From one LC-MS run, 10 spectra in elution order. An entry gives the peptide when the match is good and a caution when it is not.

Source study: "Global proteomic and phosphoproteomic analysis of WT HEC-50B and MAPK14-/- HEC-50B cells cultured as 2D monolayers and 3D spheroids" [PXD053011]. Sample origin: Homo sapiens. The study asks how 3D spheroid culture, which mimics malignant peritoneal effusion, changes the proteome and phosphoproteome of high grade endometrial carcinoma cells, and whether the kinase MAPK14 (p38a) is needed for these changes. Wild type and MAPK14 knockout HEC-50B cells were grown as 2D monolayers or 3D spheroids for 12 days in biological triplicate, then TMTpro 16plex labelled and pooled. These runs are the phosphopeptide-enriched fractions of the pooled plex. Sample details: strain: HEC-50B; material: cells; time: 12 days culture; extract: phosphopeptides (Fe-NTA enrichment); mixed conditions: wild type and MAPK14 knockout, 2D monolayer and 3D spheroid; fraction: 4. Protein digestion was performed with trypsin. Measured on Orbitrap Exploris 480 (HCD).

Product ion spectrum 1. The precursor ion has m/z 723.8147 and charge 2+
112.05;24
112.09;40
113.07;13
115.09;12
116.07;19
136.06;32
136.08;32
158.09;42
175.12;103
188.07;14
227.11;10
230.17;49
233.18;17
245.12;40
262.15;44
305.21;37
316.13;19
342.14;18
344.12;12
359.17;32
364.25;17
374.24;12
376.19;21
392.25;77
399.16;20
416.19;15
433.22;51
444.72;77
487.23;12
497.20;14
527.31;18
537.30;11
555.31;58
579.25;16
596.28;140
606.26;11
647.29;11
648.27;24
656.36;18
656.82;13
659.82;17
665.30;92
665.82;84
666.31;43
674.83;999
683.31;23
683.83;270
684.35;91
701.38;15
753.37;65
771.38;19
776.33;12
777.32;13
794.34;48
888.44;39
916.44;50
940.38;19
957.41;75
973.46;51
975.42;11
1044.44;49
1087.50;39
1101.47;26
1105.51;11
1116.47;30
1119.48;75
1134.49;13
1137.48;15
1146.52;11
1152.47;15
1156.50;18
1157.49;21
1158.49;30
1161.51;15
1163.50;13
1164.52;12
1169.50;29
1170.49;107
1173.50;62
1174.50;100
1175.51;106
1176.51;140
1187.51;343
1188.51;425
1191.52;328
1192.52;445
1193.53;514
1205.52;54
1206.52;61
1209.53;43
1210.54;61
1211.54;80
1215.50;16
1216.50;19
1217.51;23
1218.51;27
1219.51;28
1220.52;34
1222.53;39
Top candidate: (tmtpro)-SYES(ph)YGNSR
Estimated confidence: 90%
Other contenders: none
Peak identities: 112.09 [imm. R-NH3]; 136.08 [imm. Y]; 158.09 [y1-NH3]; 175.12 [y1]; 245.12 [y2-NH3]; 262.15 [y2]; 305.21 [intact tag]; 359.17 [y3-NH3]; 364.25 [a1]; 376.19 [y3]; 392.25 [b1]; 416.19 [y4-NH3]; 433.22 [y4]; 527.31 [a2]; 537.30 [b2-H2O]; 555.31 [b2]; 579.25 [y5-NH3]; 596.28 [y5]; 656.36 [a3]; 665.30 [y6-H3PO4]; 674.83 [p-H3PO4^2]; 753.37 [b4-H3PO4]; 794.34 [y7-H3PO4]; 916.44 [b5-H3PO4]; 957.41 [y8-H3PO4]; 973.46 [b6-H3PO4]; 1087.50 [b7-H3PO4]

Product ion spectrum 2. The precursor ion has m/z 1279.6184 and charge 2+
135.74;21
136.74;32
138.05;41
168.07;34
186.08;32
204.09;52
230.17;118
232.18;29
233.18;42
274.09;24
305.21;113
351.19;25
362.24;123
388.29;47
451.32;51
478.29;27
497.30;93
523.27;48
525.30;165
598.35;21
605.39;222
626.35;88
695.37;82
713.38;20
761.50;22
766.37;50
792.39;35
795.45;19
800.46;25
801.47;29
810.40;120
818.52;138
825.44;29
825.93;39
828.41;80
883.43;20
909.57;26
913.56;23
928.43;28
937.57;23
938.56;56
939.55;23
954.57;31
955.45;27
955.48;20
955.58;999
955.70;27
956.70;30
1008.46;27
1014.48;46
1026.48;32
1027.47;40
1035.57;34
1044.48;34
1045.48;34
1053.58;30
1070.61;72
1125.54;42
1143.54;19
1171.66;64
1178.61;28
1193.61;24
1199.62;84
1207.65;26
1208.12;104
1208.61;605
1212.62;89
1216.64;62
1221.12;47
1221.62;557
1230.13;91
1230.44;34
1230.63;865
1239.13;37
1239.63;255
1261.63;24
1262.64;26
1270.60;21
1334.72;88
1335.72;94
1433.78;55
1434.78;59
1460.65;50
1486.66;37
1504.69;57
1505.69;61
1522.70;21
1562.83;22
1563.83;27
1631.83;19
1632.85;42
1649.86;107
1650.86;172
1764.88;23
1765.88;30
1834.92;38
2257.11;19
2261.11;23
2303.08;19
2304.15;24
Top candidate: (tmtpro)-GYTS(ph)DSEVYTDHGRPGK(tmtpro) via the M+1 peak
Estimated confidence: 95%
Other contenders: none
Peak identities: 305.21 [intact tag]; 351.19 [internal HGR]; 362.24 [b1]; 451.32 [y1]; 497.30 [a2]; 525.30 [b2]; 598.35 [a3]; 605.39 [y3]; 626.35 [b3]; 695.37 [b4-H3PO4]; 761.50 [y4]; 810.40 [b5-H3PO4]; 818.52 [y5]; 825.44 [y12^2]; 825.93 [y12^2 13C]; 955.58 [y6]; 1008.46 [y15-NH3^2]; 1026.48 [b7-H3PO4]; 1027.47 [b7-H3PO4 13C]; 1053.58 [y7-NH3]; 1070.61 [y7]; 1125.54 [b8-H3PO4]; 1171.66 [y8]; 1230.13 [p-H3PO4^2]; 1230.63 [p-H3PO4^2 13C]; 1270.60 [p-NH3^2]; 1334.72 [y9]; 1335.72 [y9 13C]; 1433.78 [y10]; 1434.78 [y10 13C]; 1504.69 [b11-H3PO4]; 1505.69 [b11-H3PO4 13C]; 1562.83 [y11]; 1563.83 [y11 13C]; 1649.86 [y12]; 1650.86 [y12 13C]; 1764.88 [y13]; 1765.88 [y13 13C]

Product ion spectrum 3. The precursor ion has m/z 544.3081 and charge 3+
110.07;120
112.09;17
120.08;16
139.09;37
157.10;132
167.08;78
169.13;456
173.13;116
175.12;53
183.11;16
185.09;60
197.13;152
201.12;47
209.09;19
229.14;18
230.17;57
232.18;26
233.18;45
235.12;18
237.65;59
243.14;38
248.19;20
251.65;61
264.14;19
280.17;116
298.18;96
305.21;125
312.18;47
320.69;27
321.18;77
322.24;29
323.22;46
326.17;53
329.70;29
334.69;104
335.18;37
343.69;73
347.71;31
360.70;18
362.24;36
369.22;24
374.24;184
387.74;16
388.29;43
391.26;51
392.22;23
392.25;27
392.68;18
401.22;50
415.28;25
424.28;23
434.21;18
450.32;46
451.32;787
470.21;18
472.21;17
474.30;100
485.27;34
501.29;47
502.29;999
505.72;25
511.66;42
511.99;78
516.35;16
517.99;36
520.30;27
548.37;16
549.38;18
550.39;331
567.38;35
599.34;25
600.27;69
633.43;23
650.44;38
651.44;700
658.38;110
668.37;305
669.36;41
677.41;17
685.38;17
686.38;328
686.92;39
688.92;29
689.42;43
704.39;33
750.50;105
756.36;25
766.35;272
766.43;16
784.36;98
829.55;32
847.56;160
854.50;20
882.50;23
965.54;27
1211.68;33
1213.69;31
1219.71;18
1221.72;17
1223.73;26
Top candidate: (tmtpro)-S(ph)QPSPVTVK(tmtpro)
Estimated confidence: 99%
Other contenders: none
Peak identities: 157.10 [internal PS-CO]; 167.08 [internal PS-H2O]; 169.13 [internal PV-CO]; 173.13 [internal VT-CO]; 183.11 [internal VT-H2O]; 185.09 [internal PS]; 197.13 [internal PV]; 201.12 [internal VT]; 280.17 [internal PVT-H2O]; 298.18 [internal PVT]; 305.21 [intact tag]; 415.28 [y5-H2O^2]; 424.28 [y5^2]; 451.32 [y1]; 472.21 [b1]; 502.29 [b2-H3PO4]; 550.39 [y2]; 599.34 [b3-H3PO4]; 600.27 [b2]; 633.43 [y3-H2O]; 651.44 [y3]; 686.38 [b4-H3PO4]; 750.50 [y4]; 756.36 [a4]; 766.35 [b4-H2O]; 784.36 [b4]; 829.55 [y5-H2O]; 847.56 [y5]; 882.50 [b6-H3PO4]

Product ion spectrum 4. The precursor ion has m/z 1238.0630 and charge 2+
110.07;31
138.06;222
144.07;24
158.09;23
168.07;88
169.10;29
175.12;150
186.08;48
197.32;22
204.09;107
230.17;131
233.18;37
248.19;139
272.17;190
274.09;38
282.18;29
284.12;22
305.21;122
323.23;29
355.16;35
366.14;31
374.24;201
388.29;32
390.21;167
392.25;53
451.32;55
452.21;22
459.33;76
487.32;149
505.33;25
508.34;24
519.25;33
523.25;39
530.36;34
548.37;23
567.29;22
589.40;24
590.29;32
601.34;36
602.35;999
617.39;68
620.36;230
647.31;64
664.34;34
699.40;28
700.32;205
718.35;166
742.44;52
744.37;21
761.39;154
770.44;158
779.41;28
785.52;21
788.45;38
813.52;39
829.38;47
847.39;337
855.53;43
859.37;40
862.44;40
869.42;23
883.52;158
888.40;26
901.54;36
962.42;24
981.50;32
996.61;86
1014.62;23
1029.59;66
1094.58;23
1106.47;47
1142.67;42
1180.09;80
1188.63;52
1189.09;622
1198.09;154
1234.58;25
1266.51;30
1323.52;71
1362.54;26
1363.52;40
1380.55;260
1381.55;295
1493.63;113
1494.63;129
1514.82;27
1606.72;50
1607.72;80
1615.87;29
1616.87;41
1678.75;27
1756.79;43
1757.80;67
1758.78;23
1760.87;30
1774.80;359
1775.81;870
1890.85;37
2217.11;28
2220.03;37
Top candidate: (tmtpro)-S(ph)LDPALIGGC(cam)GSDEAGAEGSAR via the M+1 peak
Estimated confidence: 99%
Other contenders: none
Peak identities: 158.09 [y1-NH3]; 169.10 [internal PA]; 175.12 [y1]; 282.18 [internal PAL]; 284.12 [internal DPA]; 305.21 [intact tag]; 390.21 [y4]; 487.32 [b2-H3PO4]; 519.25 [y5]; 567.29 [b2-H2O]; 590.29 [y6]; 602.35 [b3-H3PO4]; 647.31 [y7]; 699.40 [b4-H3PO4]; 700.32 [b3]; 718.35 [y8]; 770.44 [b5-H3PO4]; 829.38 [y9-H2O]; 847.39 [y9]; 883.52 [b6-H3PO4]; 962.42 [y10]; 981.50 [b6]; 996.61 [b7-H3PO4]; 1094.58 [b7]; 1106.47 [y12]; 1266.51 [y13]; 1323.52 [y14]; 1362.54 [y15-H2O]; 1363.52 [y15-NH3]; 1380.55 [y15]; 1381.55 [y15 13C]; 1493.63 [y16]; 1494.63 [y16 13C]; 1606.72 [y17]; 1607.72 [y17 13C]; 1756.79 [b14]; 1757.80 [b14 13C]; 1774.80 [y19]; 1775.81 [y19 13C]

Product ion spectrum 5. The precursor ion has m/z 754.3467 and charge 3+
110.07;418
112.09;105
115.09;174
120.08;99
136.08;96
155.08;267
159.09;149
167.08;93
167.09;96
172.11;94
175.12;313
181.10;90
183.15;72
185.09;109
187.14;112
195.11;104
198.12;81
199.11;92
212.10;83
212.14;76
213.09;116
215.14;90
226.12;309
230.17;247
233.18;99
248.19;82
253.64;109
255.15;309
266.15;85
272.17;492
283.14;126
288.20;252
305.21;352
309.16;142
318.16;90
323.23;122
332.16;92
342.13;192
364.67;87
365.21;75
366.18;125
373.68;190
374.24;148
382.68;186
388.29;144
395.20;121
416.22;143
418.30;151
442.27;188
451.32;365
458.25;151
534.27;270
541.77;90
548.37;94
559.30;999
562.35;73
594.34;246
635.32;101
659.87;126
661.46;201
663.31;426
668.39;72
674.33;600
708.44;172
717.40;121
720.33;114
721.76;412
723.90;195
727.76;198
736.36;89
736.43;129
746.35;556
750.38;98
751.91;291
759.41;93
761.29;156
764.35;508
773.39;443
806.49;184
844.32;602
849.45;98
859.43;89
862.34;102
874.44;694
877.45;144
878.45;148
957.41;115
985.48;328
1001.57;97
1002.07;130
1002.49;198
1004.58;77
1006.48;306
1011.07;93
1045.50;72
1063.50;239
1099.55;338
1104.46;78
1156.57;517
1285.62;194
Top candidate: (tmtpro)-S(ph)C(cam)ETLEGPQTVDTWPR via the M+1 peak
Estimated confidence: 99%
Other contenders: none
Peak identities: 112.09 [imm. R-NH3]; 155.08 [internal GP]; 159.09 [imm. W]; 175.12 [y1]; 187.14 [internal TL-CO]; 198.12 [internal PQ-CO]; 215.14 [internal TL]; 226.12 [internal PQ]; 255.15 [y2-NH3]; 272.17 [y2]; 283.14 [internal GPQ]; 305.21 [intact tag]; 458.25 [y3]; 534.27 [b2-H3PO4]; 541.77 [y9-NH3^2]; 559.30 [y4]; 663.31 [b3-H3PO4]; 674.33 [y5]; 750.38 [y13^2]; 761.29 [b3]; 764.35 [b4-H3PO4]; 773.39 [y6]; 844.32 [b4-H2O]; 862.34 [b4]; 874.44 [y7]; 877.45 [b5-H3PO4]; 878.45 [b5-H3PO4 13C]; 957.41 [b5-H2O]; 985.48 [y8-NH3]; 1006.48 [b6-H3PO4]; 1063.50 [b7-H3PO4]; 1099.55 [y9]; 1104.46 [b6]; 1156.57 [y10]; 1285.62 [y11]

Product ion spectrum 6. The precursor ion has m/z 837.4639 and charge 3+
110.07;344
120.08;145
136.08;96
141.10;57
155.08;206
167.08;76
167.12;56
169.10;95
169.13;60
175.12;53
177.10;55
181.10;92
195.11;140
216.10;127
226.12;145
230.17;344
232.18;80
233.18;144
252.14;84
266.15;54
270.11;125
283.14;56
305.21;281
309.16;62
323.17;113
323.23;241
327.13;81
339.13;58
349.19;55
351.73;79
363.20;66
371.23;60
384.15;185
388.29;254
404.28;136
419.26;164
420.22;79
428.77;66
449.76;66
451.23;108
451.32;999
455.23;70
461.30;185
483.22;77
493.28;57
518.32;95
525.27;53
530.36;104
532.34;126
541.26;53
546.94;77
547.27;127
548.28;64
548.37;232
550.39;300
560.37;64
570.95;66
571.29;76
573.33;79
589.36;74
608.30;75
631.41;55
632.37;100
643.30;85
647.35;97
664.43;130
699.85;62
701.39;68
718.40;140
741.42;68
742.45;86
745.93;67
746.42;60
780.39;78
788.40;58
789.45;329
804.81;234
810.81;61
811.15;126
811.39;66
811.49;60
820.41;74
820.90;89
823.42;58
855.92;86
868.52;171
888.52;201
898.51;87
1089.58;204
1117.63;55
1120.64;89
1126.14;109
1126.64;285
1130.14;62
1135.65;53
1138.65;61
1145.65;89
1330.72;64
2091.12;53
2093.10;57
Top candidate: (tmtpro)-NVNS(ph)LK(tmtpro)EDEELVK(tmtpro) via the M+1 peak
Estimated confidence: 99%
Other contenders: none
Peak identities: 305.21 [intact tag]; 419.26 [b1]; 451.32 [y1]; 518.32 [b2]; 550.39 [y2]; 632.37 [b3]; 701.39 [b4-H3PO4]; 745.93 [b8-H3PO4^2]; 2091.12 [y12]

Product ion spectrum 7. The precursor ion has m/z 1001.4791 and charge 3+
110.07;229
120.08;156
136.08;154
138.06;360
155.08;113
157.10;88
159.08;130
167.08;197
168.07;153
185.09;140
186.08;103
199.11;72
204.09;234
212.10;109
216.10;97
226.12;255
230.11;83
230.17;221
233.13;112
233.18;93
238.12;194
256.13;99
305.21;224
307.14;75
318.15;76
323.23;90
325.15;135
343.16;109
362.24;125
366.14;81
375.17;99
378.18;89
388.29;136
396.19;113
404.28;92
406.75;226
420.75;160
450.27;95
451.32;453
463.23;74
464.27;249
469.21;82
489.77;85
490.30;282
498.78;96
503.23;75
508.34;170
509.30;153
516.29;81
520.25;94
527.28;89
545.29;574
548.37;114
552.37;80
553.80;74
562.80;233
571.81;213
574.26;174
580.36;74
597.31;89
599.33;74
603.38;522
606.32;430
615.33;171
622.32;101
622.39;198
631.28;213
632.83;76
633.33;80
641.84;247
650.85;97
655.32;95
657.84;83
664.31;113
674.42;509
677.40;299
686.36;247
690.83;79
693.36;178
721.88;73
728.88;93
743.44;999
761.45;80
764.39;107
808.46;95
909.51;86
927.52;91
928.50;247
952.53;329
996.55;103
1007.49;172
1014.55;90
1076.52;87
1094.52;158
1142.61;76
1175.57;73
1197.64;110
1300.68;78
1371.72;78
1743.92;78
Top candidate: (tmtpro)-GFPAPS(ph)QSSTSDEEPGAYWNGK(tmtpro) via the M+2 peak
Estimated confidence: 25%
Other contenders: (tmtpro)-GFPAPSQSSTSDEEPGAY(ph)WNGK(tmtpro) via the M+2 peak 20%; (tmtpro)-GFPAPSQS(ph)STSDEEPGAYWNGK(tmtpro) via the M+2 peak 10%
Peak identities (best match): 120.08 [imm. F]; 136.08 [imm. Y]; 305.21 [intact tag]; 362.24 [b1]; 451.32 [y1]; 508.34 [y2]; 509.30 [b2]; 622.39 [y3]; 677.40 [b4]; 808.46 [y4]

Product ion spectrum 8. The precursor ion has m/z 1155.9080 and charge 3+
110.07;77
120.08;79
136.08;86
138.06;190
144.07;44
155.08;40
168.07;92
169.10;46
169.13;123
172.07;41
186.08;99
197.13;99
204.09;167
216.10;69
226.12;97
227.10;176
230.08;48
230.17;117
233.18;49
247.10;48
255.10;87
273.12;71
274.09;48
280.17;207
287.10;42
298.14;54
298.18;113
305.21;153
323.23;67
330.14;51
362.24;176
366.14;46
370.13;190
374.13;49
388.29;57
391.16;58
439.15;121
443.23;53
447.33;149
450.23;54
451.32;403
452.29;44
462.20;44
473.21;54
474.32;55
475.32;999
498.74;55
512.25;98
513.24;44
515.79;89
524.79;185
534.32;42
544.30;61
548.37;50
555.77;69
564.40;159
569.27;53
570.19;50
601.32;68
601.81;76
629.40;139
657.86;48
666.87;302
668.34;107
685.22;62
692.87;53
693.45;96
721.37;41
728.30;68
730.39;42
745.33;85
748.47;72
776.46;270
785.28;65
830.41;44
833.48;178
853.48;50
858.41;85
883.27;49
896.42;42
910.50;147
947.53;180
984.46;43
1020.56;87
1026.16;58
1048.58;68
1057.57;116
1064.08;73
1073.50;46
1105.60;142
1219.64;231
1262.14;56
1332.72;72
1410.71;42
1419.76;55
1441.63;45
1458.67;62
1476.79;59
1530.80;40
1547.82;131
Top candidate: (tmtpro)-GIPGFGNTGNISGAPVTYPSAGAQGVNNTASGNN
Estimated confidence: 99%
Other contenders: none
Peak identities: 120.08 [imm. F]; 136.08 [imm. Y]; 216.10 [internal SGA]; 226.12 [internal GAP]; 230.08 [y2-NH3]; 247.10 [y2]; 273.12 [internal GNT]; 280.17 [internal PVT-H2O]; 287.10 [y3-NH3]; 298.18 [internal PVT]; 305.21 [intact tag]; 330.14 [internal NNT]; 362.24 [b1]; 374.13 [y4-NH3]; 391.16 [y4]; 447.33 [a2]; 462.20 [y5]; 473.21 [internal PGFGN]; 475.32 [b2]; 512.25 [internal PSAGAQ]; 629.40 [b4]; 748.47 [a5]; 776.46 [b5]; 833.48 [b6]; 947.53 [b7]; 1048.58 [b8]; 1105.60 [b9]; 1219.64 [b10]; 1332.72 [b11]; 1419.76 [b12]; 1441.63 [y16-NH3]; 1458.67 [y16]; 1476.79 [b13]; 1530.80 [b14-NH3]; 1547.82 [b14]

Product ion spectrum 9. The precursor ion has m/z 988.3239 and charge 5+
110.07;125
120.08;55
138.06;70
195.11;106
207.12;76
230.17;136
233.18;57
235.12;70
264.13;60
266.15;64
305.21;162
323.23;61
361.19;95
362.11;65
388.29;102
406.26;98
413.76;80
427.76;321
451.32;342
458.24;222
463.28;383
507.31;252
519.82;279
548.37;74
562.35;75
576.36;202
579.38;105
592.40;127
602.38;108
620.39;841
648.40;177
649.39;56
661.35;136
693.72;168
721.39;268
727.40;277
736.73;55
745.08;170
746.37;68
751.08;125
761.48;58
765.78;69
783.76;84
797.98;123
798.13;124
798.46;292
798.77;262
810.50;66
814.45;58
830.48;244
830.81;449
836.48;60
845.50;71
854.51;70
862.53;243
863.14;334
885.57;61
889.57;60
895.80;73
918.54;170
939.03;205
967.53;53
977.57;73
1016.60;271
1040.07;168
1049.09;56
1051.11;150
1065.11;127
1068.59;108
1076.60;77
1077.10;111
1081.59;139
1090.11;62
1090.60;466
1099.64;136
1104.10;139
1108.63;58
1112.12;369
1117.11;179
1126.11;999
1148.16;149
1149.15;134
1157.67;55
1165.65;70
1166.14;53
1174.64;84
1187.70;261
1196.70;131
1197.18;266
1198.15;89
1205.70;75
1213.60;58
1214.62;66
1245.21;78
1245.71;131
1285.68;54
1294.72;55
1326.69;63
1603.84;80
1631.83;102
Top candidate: (tmtpro)-TTIPHALLTWRPNSGETAPPPPS(ph)PVSEK(tmtpro)PLDTIS(ph)QK(tmtpro) via the M+2 peak
Estimated confidence: 95%
Other contenders: none
Peak identities: 110.07 [imm. H]; 195.11 [internal PP]; 207.12 [internal PH-CO]; 235.12 [internal PH]; 266.15 [internal APP]; 305.21 [intact tag]; 362.11 [internal PPS(ph)]; 406.26 [b1]; 427.76 [b5^2]; 451.32 [y1]; 463.28 [b6^2]; 507.31 [b2]; 519.82 [b7^2]; 562.35 [y2-NH3]; 576.36 [b8^2]; 579.38 [y2]; 592.40 [a3]; 602.38 [b3-H2O]; 620.39 [b3]; 648.40 [y3-H3PO4]; 693.72 [b16^3]; 727.40 [b17^3]; 751.08 [b18^3]; 761.48 [y4-H3PO4]; 797.98 [b11^2]; 810.50 [y9-H3PO4^2]; 845.50 [internal PVSEK(tmtpro)]; 854.51 [b5]; 862.53 [y5-H3PO4]; 895.80 [y18^3]; 918.54 [y11-H3PO4^2]; 967.53 [y11^2]; 977.57 [y6-H3PO4]; 1016.60 [y13-H3PO4^2]; 1040.07 [b16^2]; 1081.59 [b17-H2O^2]; 1090.60 [b17^2]; 1117.11 [b18-H2O^2]; 1126.11 [b18^2]; 1174.64 [b19^2]; 1187.70 [y8-H3PO4]; 1285.68 [y8]

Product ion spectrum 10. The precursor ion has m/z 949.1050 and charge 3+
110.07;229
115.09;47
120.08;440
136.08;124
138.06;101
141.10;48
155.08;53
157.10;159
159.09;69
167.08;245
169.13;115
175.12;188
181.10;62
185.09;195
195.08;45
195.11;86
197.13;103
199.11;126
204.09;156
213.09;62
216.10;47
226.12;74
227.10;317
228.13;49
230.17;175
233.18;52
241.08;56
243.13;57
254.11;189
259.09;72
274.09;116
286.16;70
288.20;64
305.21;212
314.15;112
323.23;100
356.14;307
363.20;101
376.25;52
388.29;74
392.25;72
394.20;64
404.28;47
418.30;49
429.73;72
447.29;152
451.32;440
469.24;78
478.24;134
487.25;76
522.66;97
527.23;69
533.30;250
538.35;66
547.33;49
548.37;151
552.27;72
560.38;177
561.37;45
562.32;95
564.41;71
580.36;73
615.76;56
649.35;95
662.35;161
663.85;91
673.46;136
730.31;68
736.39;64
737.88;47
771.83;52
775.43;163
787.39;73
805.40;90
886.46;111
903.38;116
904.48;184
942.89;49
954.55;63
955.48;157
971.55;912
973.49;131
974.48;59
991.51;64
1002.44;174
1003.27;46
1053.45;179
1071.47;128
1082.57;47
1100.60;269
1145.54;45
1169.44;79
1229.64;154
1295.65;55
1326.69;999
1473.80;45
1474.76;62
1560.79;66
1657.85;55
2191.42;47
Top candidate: (tmtpro)-STS(ph)SSS(ph)VSPSFPEEPVLEAVSTR via the M+1 peak
Estimated confidence: 30%
Other contenders: (tmtpro)-STSS(ph)SS(ph)VSPSFPEEPVLEAVSTR via the M+1 peak 15%; (tmtpro)-ST(ph)SSSS(ph)VSPSFPEEPVLEAVSTR via the M+1 peak 15%; (tmtpro)-STSSS(ph)S(ph)VSPSFPEEPVLEAVSTR via the M+1 peak 15%
Peak identities (best match): 120.08 [imm. F]; 175.12 [y1]; 305.21 [intact tag]; 356.14 [internal PEE]; 363.20 [y3]; 392.25 [b1]; 533.30 [y5]; 552.27 [internal PEEPV]; 562.32 [b3-H3PO4]; 649.35 [b4-H3PO4]; 662.35 [y6]; 663.85 [y12^2]; 736.39 [b5-H3PO4]; 775.43 [y7]; 903.38 [b6-H3PO4]; 971.55 [y9]; 1002.44 [b7-H3PO4]; 1100.60 [y10]; 1169.44 [b8-H2O]; 1229.64 [y11]; 1326.69 [y12]; 1560.79 [y14]; 1657.85 [y15]